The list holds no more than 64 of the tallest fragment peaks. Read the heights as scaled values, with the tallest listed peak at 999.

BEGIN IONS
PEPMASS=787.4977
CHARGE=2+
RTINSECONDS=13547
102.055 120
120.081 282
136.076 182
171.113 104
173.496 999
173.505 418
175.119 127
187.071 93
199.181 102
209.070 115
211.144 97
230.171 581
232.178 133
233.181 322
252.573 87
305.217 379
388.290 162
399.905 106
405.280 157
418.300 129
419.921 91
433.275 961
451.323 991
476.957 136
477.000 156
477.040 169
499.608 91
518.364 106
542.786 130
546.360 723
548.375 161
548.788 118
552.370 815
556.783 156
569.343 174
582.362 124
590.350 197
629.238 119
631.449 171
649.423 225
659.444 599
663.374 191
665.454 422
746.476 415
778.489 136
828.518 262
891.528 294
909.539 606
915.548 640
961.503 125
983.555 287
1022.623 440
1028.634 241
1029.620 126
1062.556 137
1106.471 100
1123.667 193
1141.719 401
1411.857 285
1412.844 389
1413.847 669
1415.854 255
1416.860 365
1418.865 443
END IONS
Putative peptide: (+304.21)-QLLSYITK(+304.21), firm
Mods: a TMTpro tag on the N-terminus and a TMTpro tag on K8
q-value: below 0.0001
Protein's organism: Mus musculus
Observed mass: 1572.981 Da
Residues whose order the peaks leave open: none
Explained peaks:
m/z 136.08: Imm-Y
m/z 305.22: tag ion
m/z 405.28: a1
m/z 433.28: b1
m/z 451.32: y1
m/z 518.36: a2
m/z 546.36: b2
m/z 552.37: y2
m/z 631.45: a3
m/z 659.44: b3
m/z 665.45: y3
m/z 746.48: b4
m/z 778.49: p-H2O++
m/z 828.52: y4
m/z 891.53: b5-H2O
m/z 909.54: b5
m/z 915.55: y5
m/z 1022.62: b6
m/z 1028.63: y6
m/z 1123.67: b7
m/z 1141.72: y7

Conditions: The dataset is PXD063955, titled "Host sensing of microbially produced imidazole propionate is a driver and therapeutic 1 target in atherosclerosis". The specimen is from Mus musculus. Proteins were subjected to digestion with trypsin. Measured on Orbitrap Fusion (HCD).